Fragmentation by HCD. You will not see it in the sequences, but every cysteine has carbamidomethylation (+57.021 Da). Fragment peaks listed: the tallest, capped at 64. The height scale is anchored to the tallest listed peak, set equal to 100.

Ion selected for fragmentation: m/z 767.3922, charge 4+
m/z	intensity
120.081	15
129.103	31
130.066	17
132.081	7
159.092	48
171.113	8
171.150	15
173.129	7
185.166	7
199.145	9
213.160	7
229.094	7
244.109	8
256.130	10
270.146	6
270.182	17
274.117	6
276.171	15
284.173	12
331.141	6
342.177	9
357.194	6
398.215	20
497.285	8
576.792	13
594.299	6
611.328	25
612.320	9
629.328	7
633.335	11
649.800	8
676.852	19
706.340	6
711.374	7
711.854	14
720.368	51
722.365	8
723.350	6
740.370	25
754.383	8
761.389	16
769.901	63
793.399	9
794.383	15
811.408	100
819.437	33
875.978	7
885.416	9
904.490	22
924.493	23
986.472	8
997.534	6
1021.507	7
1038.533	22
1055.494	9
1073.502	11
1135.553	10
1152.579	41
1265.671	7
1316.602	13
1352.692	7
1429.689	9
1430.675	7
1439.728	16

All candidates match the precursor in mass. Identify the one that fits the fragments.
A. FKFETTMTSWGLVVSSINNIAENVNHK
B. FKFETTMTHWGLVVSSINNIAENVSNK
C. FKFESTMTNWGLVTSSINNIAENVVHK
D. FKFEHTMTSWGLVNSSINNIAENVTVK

FKFETTMTSWGLVVSSINNIAENVNHK, labeled A.

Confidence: 99%
What each peak is:
y7: 811.408
y14 2+: 769.901
y13 2+: 720.368
Imm-W: 159.092
y10: 1152.579
y15 2+: 819.437
y1-H2O: 129.103
y6: 740.370
y5: 611.328
y8: 924.493
y17 2+: 904.490
y9: 1038.533
y3: 398.215
y12 2+: 676.852
internal GLV: 270.182
y13: 1439.728
y14-NH3 2+: 761.389
y7-NH3: 794.383
b2: 276.171
Imm-F: 120.081
internal VV-CO: 171.150
y13-NH3 2+: 711.854
y10 2+: 576.792
b11: 1316.602
y2: 284.173
b9: 1073.502
y11 2+: 633.335
y10-NH3: 1135.553
internal INN: 342.177
b12: 1429.689
y7-H2O: 793.399
internal VV: 199.145
b7: 885.416
b9-H2O: 1055.494
b6: 754.383
internal GL: 171.113
internal WG: 244.109
b11-H2O 2+: 649.800
y4: 497.285
y6-H2O: 722.365
b8: 986.472
y12: 1352.692
internal LV: 213.160
internal NN: 229.094
y16 2+: 875.978
y11: 1265.671
internal LV-CO: 185.166
y9-NH3: 1021.507
y5-NH3: 594.299
y18 2+: 997.534
internal SWG: 331.141
internal WGL: 357.194
b12-H2O 2+: 706.340
y6-NH3: 723.350
internal SW: 274.117